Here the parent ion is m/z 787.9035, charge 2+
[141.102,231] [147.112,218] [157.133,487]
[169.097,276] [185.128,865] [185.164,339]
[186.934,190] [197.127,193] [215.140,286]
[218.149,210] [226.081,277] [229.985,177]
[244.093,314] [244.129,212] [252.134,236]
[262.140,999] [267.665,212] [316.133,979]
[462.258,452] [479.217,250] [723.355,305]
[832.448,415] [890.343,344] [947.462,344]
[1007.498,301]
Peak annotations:
147.112 → y1 +K
262.140 → y2 +N(deam)
462.258 → y4 +TV
832.448 → y8
947.462 → y9 +D
185.128 → b2 +LA
244.129 → y2-H2O
157.133 → a2
197.127 → IT-H2O internal
215.140 → IT internal
226.081 → EN-H2O internal
244.093 → EN internal
ID: LAENSLDEAGITVN(deam)K, probability 75%
Precursor neutral mass: 1573.792 Da

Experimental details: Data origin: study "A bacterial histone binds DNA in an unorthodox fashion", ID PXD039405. Conditions of this sample: organism: Bdellovibrio bacteriovorus; material: cells; extract: whole cell extract; method: Q Exactive, HCD, 120 min gradient. Peptides were produced with trypsin as the protease. Note that fragmentation was by HCD.